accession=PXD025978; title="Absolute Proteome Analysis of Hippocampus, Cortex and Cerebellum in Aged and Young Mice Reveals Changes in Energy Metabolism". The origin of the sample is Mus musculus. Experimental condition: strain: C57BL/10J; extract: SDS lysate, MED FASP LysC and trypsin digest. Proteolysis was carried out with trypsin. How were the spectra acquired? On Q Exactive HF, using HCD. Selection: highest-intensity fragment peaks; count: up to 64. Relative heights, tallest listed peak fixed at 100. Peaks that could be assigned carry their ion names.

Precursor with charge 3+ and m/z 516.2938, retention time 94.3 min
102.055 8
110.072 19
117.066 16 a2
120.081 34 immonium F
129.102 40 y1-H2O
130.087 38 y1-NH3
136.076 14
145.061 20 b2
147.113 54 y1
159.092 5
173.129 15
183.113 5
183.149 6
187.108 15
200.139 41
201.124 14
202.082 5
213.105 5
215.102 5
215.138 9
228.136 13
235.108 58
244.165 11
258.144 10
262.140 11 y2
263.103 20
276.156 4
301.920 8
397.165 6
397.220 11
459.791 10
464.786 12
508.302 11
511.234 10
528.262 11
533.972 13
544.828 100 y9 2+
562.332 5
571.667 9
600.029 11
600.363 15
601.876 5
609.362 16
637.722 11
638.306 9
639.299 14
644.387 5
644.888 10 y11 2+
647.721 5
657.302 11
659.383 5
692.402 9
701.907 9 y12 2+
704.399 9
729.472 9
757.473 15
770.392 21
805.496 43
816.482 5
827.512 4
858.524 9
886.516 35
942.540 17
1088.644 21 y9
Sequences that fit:
1. GSNSLPLLRSFLDK [90%]
Chemical formula: C69H115N19O21
Matched intensity: 34%
Bonds covered: 5 of 13
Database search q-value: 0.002
Protein match: Transmembrane protein 33 (Tmem33, Q9CR67)
Protein positions: 135-148
Observed mass: 1545.860 Da
Order not shown by the fragments: G1-S2, S4-L5, P6-L12